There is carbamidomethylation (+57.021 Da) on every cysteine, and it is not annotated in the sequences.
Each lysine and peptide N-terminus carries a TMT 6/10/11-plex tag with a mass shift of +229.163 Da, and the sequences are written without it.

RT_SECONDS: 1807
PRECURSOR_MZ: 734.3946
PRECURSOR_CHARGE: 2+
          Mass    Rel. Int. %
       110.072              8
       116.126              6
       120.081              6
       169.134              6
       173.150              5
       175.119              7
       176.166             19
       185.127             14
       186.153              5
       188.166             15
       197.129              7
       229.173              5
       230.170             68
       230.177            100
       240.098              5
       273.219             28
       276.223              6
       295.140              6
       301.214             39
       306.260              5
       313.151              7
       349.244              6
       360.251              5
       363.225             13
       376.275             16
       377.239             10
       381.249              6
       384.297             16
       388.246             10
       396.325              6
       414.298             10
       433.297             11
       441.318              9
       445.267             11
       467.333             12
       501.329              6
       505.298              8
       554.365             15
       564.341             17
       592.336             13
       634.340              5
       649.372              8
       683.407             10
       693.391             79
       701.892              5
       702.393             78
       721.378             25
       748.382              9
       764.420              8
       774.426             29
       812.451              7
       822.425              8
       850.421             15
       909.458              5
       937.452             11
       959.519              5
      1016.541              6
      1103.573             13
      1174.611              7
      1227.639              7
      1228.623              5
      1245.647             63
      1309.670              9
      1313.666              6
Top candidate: FQENASEGK
Est. probability: 99%
Modified residues: only the fixed ones
Mass error: -1.7 ppm
Backbone bonds with an ion: 7 of 8
Protein: RNA-binding protein 6 (RBM6, P78332)
Taxon: Homo sapiens
Precursor neutral mass: 1466.775 Da
Stretches of unproven order: S6-E7
Explained peaks: {"120.081": "imm F", "230.170": "cleaved tag", "349.244": "a1", "376.275": "y1", "377.239": "b1", "433.297": "y2", "505.298": "b2", "634.340": "b3", "649.372": "y4", "702.393": "y5-H2O", "748.382": "b4"}

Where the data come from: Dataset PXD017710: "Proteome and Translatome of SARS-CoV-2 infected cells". Material from Homo sapiens was analysed. Recorded for this sample: run type: fraction series; material: cells; fraction: 3. The enzyme used for digestion was trypsin. MS2 spectra: HCD, acquired on Q Exactive HF.